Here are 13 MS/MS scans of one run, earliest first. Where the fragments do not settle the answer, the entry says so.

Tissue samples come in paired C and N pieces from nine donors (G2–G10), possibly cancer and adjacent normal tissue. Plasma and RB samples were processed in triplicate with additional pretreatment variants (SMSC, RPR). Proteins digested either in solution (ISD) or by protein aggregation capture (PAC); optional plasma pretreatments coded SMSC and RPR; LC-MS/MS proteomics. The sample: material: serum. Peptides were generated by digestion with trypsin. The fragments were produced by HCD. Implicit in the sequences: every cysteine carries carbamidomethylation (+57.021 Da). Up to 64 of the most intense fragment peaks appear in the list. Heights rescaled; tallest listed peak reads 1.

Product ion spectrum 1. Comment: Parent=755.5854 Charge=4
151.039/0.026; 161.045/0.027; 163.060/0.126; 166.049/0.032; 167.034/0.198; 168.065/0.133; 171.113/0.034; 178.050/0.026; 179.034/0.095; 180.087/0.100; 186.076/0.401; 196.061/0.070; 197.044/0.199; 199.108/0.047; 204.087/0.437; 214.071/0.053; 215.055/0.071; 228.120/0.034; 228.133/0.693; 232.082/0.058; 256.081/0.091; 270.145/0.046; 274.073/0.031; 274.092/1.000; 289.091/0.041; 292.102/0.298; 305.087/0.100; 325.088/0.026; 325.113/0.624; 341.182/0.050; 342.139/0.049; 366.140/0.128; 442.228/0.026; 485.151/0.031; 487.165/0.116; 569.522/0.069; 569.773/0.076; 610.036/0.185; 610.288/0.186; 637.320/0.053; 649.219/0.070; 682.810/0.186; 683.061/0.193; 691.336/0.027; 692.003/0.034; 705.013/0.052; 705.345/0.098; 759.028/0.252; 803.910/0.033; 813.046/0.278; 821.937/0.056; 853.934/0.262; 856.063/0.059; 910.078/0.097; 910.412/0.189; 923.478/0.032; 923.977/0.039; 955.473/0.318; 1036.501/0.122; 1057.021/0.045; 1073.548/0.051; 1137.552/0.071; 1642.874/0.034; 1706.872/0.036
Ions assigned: none
Candidate sequences: unidentified
Precursor neutral mass: 3018.312 Da

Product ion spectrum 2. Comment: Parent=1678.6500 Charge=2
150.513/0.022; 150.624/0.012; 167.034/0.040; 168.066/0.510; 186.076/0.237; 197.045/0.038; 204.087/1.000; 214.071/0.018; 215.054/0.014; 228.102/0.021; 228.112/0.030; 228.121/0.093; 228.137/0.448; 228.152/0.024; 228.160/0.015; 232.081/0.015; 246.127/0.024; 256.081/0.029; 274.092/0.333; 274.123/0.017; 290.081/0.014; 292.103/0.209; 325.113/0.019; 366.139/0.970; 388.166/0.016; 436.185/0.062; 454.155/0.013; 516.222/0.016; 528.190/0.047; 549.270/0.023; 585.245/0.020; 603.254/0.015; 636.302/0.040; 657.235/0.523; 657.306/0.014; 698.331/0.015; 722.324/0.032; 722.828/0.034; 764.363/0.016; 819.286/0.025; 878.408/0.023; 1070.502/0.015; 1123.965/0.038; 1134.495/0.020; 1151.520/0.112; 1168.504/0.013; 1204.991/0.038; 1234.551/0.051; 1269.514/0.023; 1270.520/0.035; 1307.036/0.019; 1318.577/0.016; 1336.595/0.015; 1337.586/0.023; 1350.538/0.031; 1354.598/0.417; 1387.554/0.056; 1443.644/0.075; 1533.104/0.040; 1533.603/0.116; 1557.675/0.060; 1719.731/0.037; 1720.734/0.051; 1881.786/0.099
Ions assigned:
436.185 y3
549.270 y4
636.302 y5
764.363 y6
878.408 y7
274.123 b2
388.166 b3
516.222 b4
603.254 b5
585.245 b5-H2O
698.331 b6-H2O
246.127 a2
168.066 HexNAc-2H2O
186.076 HexNAc-H2O
204.087 HexNAc
274.092 NeuAc-H2O
292.103 NeuAc
366.139 HexHexNAc
528.190 Hex2HexNAc
657.235 HexHexNAcNeuAc
1151.520 Y0
1354.598 Y1
1557.675 Y2
1719.731 Y3
1881.786 Y4
290.081 int. CE
1720.734 Y3 M+1
Candidate sequences:
- CIN(+2204.77)QSICEK	very likely
Formula: C129H214N20O78S2
Precursor mass error: +0.6 ppm
Precursor neutral mass: 3355.285 Da

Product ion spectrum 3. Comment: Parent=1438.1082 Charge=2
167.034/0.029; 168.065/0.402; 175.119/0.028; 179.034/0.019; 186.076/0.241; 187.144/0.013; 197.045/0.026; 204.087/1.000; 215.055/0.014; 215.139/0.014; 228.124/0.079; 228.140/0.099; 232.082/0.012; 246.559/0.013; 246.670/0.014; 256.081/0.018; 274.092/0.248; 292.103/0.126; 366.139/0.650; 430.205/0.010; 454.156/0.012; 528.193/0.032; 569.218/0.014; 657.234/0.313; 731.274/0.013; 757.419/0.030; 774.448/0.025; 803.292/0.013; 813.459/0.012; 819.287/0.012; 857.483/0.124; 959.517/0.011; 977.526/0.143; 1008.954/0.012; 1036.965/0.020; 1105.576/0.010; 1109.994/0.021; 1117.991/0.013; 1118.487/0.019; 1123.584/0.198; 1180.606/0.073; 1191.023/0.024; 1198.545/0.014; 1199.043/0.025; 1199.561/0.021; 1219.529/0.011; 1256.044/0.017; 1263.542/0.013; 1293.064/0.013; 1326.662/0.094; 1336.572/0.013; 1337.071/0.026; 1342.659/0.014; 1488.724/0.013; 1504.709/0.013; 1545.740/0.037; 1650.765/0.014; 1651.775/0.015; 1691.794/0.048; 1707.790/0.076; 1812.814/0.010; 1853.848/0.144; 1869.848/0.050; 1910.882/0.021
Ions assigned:
175.119 y1
215.139 b2
430.205 y4-NH3
187.144 a2
168.065 HexNAc-2H2O
186.076 HexNAc-H2O
204.087 HexNAc
274.092 NeuAc-H2O
292.103 NeuAc
366.139 HexHexNAc
528.193 Hex2HexNAc
657.234 HexHexNAcNeuAc
774.448 Y0
977.526 Y1
1123.584 Y1+Fuc
1180.606 Y2
1326.662 Y2+Fuc
1342.659 Y3
1504.709 Y4
Candidate sequences:
- TLLN(+2100.76)ASR	very likely
Formula: C113H191N17O68
Precursor mass error: +0.3 ppm
Precursor neutral mass: 2874.202 Da

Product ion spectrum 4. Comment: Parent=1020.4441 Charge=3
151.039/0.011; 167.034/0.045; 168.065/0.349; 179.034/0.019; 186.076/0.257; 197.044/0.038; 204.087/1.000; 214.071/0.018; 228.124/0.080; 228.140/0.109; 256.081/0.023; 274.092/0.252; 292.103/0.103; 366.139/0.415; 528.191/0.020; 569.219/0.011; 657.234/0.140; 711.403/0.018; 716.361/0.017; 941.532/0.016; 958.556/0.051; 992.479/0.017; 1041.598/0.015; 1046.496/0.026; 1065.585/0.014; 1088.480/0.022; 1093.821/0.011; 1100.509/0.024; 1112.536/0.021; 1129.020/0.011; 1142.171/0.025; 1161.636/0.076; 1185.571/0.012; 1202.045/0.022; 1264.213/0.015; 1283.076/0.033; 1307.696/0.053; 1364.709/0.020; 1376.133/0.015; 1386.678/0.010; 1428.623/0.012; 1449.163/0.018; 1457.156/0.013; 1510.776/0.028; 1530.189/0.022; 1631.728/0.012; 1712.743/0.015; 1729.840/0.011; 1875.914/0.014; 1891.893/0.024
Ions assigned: none
Candidate sequences: no peptide assigned
Precursor neutral mass: 3058.310 Da

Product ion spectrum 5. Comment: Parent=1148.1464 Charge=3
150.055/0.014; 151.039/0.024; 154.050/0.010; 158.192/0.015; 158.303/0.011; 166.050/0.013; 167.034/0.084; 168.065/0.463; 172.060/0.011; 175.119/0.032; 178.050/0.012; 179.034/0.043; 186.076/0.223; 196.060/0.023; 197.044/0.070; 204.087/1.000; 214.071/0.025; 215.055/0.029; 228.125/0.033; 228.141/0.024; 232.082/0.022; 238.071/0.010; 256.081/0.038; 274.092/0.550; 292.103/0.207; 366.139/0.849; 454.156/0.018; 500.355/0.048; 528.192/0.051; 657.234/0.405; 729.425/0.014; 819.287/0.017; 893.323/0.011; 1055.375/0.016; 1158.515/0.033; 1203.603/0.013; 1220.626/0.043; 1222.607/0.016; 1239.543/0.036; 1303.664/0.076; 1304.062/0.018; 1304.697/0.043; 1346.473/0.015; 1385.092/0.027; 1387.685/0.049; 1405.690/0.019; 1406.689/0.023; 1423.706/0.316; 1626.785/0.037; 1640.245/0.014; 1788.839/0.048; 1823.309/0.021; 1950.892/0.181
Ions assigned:
175.119 y1
500.355 y4
729.425 y6
168.065 HexNAc-2H2O
186.076 HexNAc-H2O
204.087 HexNAc
274.092 NeuAc-H2O
292.103 NeuAc
366.139 HexHexNAc
528.192 Hex2HexNAc
657.234 HexHexNAcNeuAc
1220.626 Y0
1423.706 Y1
1626.785 Y2
1788.839 Y3
1950.892 Y4
Candidate sequences:
- NFTENDLLVR carrying about 2222 Da of N-glycan of unsettled composition	very likely
Precursor neutral mass: 3441.417 Da

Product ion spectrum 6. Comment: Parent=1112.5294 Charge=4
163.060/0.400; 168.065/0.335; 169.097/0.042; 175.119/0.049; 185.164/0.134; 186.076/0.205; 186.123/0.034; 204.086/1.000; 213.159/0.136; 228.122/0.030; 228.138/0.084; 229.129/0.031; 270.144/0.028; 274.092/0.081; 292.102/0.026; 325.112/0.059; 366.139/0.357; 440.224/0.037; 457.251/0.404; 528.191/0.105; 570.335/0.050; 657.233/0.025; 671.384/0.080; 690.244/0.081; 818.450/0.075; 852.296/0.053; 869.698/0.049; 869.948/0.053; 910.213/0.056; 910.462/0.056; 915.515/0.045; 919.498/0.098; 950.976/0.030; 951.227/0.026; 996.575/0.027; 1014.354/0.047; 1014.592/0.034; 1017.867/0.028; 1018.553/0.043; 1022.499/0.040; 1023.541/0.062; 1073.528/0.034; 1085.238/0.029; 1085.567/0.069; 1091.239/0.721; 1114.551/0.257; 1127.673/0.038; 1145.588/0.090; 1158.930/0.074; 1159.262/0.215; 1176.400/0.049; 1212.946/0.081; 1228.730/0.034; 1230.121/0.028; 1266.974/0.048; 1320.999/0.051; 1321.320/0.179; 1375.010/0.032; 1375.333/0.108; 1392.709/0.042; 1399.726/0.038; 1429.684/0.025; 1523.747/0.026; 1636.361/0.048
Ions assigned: none
Candidate sequences: none found
Precursor neutral mass: 4446.088 Da

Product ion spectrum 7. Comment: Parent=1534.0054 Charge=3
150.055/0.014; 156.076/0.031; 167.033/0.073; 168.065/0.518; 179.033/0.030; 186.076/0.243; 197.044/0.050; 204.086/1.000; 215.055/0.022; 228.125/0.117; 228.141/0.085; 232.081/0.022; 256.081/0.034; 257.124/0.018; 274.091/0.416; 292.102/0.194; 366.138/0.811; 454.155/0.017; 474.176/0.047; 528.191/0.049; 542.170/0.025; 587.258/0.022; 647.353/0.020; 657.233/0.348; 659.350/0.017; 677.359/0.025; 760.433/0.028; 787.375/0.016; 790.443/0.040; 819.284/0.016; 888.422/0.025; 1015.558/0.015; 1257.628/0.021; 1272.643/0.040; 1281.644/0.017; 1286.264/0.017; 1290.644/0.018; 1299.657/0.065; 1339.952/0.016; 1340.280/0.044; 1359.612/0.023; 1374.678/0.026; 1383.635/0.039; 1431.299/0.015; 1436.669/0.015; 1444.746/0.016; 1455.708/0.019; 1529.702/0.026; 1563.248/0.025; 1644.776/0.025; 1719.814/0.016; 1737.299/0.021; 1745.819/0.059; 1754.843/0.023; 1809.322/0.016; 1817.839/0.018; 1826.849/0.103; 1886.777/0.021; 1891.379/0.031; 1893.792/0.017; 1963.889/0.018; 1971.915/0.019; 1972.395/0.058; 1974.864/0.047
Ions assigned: none
Candidate sequences: not identified
Precursor neutral mass: 4598.994 Da

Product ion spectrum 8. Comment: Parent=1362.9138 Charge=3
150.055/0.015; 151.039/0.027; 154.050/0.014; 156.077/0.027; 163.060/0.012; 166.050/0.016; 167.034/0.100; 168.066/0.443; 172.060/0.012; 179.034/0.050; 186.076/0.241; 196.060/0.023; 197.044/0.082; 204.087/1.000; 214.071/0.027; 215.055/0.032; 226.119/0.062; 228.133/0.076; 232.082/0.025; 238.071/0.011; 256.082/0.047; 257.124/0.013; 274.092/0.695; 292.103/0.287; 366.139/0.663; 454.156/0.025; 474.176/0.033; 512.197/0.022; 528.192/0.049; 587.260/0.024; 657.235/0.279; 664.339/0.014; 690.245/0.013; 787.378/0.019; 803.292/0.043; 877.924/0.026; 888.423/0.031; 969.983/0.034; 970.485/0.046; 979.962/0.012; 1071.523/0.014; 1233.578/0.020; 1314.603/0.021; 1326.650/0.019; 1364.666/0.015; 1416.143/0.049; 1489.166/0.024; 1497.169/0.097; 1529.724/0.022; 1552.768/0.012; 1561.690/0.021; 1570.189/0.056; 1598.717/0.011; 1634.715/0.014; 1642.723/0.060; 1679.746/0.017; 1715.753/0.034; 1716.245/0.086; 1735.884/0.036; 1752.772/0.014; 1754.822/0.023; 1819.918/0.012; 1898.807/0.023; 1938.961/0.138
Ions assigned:
156.077 y1
257.124 y2
474.176 y4
587.260 y5
787.378 y7
888.423 y8
1326.650 y12
168.066 HexNAc-2H2O
186.076 HexNAc-H2O
204.087 HexNAc
274.092 NeuAc-H2O
292.103 NeuAc
366.139 HexHexNAc
512.197 HexHexNAcFuc
528.192 Hex2HexNAc
657.235 HexHexNAcNeuAc
969.983 Y1(2+)
1071.523 Y2(2+)
1233.578 Y4(2+)
1314.603 Y5(2+)
1735.884 Y0
1938.961 Y1
226.119 int. PQ
664.339 int. PQPQNV
970.485 Y1(2+) M+1
Candidate sequences:
- ALPQPQN(+2350.83)VTSLLGCTH	very likely
Formula: C164H268N28O89S
Precursor mass error: +4.1 ppm
Precursor neutral mass: 4085.720 Da

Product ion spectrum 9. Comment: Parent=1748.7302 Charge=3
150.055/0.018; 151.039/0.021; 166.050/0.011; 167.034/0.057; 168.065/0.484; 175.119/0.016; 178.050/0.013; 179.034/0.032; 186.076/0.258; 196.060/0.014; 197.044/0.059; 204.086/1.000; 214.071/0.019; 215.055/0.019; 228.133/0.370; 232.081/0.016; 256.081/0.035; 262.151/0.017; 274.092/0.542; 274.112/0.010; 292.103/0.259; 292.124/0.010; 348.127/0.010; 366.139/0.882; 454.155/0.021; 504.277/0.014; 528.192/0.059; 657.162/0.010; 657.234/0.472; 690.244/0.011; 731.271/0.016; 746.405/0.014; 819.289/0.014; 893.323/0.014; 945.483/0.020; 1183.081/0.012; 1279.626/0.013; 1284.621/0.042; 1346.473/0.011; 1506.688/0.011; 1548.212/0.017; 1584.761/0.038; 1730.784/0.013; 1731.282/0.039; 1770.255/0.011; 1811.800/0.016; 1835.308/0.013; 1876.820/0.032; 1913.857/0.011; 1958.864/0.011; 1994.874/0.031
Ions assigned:
175.119 y1
262.151 y2
504.277 y4
746.405 y6
1279.626 y11
168.065 HexNAc-2H2O
186.076 HexNAc-H2O
204.086 HexNAc
274.092 NeuAc-H2O
292.103 NeuAc
366.139 HexHexNAc
528.192 Hex2HexNAc
657.234 HexHexNAcNeuAc
1183.081 Y0(2+)
1284.621 Y1(2+)
1548.212 Y4(2+)
Candidate sequences:
- AALAAFNAQNNGSNFQLEEISR carrying about 2879 Da of N-glycan of unsettled composition	very likely
Precursor neutral mass: 5243.169 Da

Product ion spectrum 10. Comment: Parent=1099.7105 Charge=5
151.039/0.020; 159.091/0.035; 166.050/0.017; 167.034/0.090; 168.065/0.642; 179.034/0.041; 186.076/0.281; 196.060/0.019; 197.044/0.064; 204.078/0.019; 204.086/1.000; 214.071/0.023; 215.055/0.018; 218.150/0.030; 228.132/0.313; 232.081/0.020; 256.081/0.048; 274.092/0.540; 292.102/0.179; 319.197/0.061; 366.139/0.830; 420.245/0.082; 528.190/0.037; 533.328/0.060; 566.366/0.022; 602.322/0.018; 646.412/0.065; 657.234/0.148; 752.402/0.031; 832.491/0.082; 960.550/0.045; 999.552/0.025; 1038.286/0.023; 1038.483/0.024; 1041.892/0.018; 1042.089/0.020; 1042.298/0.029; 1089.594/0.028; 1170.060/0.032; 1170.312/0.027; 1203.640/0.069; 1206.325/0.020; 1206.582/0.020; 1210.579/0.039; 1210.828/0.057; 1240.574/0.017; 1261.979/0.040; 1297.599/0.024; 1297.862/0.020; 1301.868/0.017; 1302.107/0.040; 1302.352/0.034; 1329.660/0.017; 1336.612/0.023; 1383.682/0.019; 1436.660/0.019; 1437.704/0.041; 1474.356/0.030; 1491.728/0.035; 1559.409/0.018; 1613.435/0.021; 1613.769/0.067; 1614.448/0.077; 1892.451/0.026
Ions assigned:
218.150 y2
319.197 y3
420.245 y4
533.328 y5
646.412 y6
832.491 y7
960.550 y8
1089.594 y9
1203.640 y10
602.322 y10(2+)
168.065 HexNAc-2H2O
186.076 HexNAc-H2O
204.086 HexNAc
274.092 NeuAc-H2O
292.102 NeuAc
366.139 HexHexNAc
528.190 Hex2HexNAc
657.234 HexHexNAcNeuAc
1261.979 Y1(3+)
1329.660 Y2(3+)
1383.682 Y3(3+)
1437.704 Y4(3+)
1491.728 Y5(3+)
1892.451 Y1(2+)
228.132 int. NL
159.091 immonium W
Candidate sequences:
- GSFPWQAKMVSHHN(+1913.68)LTTGATLINEQWLLTTAK	very likely
Formula: C235H369N49O99S
Precursor mass error: +1.7 ppm
Precursor neutral mass: 5493.516 Da

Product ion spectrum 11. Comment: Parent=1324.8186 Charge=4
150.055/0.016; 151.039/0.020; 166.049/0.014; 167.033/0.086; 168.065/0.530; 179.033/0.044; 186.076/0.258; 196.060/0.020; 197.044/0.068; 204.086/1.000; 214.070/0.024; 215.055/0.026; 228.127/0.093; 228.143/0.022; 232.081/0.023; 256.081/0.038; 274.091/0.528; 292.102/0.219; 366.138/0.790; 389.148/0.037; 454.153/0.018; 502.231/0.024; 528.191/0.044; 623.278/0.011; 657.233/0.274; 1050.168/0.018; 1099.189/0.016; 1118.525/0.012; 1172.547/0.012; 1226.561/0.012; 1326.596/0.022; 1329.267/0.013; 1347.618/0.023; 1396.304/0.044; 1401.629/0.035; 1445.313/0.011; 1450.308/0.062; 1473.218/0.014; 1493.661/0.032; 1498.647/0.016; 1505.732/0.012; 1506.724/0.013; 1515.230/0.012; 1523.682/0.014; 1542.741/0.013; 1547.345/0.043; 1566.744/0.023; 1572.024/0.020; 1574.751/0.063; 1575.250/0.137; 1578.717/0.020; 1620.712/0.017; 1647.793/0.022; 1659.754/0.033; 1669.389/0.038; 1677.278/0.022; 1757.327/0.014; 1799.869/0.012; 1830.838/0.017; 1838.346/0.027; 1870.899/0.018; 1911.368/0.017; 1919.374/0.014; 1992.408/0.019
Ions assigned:
623.278 y5
389.148 b3
502.231 b4
1505.732 b13
1799.869 b15
1870.899 b16
168.065 HexNAc-2H2O
186.076 HexNAc-H2O
204.086 HexNAc
274.091 NeuAc-H2O
292.102 NeuAc
366.138 HexHexNAc
528.191 Hex2HexNAc
657.233 HexHexNAcNeuAc
1050.168 Y1(3+)
1473.218 Y0(2+)
1574.751 Y1(2+)
1647.793 Y1+Fuc(2+)
1757.327 Y3(2+)
1838.346 Y4(2+)
1919.374 Y5(2+)
1506.724 b13 M+1
1575.250 Y1(2+) M+1
Candidate sequences:
- ICDLLVANNHFAHFFAPQN(+2350.83)LTNM(+15.99)NK	very likely
Formula: C221H343N43O102S2
Precursor mass error: +0.7 ppm
Precursor neutral mass: 5295.245 Da

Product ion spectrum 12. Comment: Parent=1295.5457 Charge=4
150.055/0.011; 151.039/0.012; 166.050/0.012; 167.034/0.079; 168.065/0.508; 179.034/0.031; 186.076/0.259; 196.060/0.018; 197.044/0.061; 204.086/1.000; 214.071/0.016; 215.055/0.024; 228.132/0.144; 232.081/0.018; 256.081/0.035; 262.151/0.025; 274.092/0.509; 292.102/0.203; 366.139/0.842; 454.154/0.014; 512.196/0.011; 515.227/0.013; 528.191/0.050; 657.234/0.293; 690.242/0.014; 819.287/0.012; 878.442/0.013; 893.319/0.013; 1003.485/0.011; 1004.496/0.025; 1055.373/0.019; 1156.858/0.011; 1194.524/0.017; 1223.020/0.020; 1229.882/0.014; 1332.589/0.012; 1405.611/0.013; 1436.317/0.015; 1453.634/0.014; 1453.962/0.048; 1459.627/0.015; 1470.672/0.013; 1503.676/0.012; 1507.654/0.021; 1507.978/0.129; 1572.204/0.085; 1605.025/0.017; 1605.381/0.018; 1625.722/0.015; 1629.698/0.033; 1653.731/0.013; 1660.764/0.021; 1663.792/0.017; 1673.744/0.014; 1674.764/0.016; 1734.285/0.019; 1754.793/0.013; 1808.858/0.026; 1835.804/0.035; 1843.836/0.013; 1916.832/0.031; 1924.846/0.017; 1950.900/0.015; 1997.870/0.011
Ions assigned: none
Candidate sequences: unassigned
Precursor neutral mass: 5178.154 Da

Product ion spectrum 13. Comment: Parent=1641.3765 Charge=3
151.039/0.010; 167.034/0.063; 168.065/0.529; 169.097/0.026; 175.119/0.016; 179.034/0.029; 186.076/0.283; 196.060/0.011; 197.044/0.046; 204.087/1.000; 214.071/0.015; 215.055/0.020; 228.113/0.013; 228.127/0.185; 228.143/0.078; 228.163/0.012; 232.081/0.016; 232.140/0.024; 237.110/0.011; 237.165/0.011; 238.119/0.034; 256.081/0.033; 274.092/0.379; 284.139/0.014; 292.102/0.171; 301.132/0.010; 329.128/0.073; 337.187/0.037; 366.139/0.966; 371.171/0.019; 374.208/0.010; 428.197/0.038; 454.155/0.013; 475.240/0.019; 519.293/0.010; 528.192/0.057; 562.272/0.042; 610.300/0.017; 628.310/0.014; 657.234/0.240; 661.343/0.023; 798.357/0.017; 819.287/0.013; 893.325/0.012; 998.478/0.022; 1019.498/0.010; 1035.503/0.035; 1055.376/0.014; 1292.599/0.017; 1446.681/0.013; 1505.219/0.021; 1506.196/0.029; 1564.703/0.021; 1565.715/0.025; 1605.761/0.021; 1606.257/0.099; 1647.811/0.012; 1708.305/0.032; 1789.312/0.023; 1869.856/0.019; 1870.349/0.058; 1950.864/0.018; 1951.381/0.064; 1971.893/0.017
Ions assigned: none
Candidate sequences: none found
Precursor neutral mass: 4921.108 Da